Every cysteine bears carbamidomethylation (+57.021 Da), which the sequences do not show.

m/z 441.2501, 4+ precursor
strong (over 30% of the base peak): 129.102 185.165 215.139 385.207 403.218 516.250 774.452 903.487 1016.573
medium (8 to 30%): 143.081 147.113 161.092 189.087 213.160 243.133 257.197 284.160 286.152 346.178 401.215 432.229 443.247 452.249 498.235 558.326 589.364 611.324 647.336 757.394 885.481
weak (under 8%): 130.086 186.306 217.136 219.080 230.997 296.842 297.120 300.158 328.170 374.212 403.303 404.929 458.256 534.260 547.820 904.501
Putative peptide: STLTMIVIEGQGEKKK
Certainty: firm
PTMs: none
Formula: C76H136N20O25S
Cleavages seen: 10 of 15
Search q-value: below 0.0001
Measured neutral mass: 1760.971 Da
Order not fixed by the main ion series: S1-T2, L3-T4, G10-Q11, G12-E13
Fragment matches: 147.113 (y1); 403.303 (y3); 589.364 (y5); 774.452 (y7); 903.487 (y8); 452.249 (y8^2); 1016.573 (y9); 558.326 (y10^2); 189.087 (b2); 403.218 (b4); 534.260 (b5); 647.336 (b6); 129.102 (y1-H2O); 130.086 (y1-NH3); 257.197 (y2-H2O); 885.481 (y8-H2O); 443.247 (y8-H2O^2); 284.160 (b3-H2O); 385.207 (b4-H2O); 516.250 (b5-H2O); 161.092 (a2); 185.165 (int(IV-CO)); 213.160 (int(IV)); 215.139 (int(TL)); 243.133 (int(IE)); 328.170 (int(LTM-H2O)); 346.178 (int(LTM))

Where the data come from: Sample species: Nitrososphaera viennensis EN76. Conditions of this sample: strain: EN76; material: cells; treatment: copper limitation (TETA chelator); time: 13 days; extract: TRIzol protein extract. Enzymatic digestion was performed using trypsin. MS/MS acquired on Q Exactive Plus. The peak lists were processed by MaxQuant, which moves fragments of known charge to their 1+ m/z.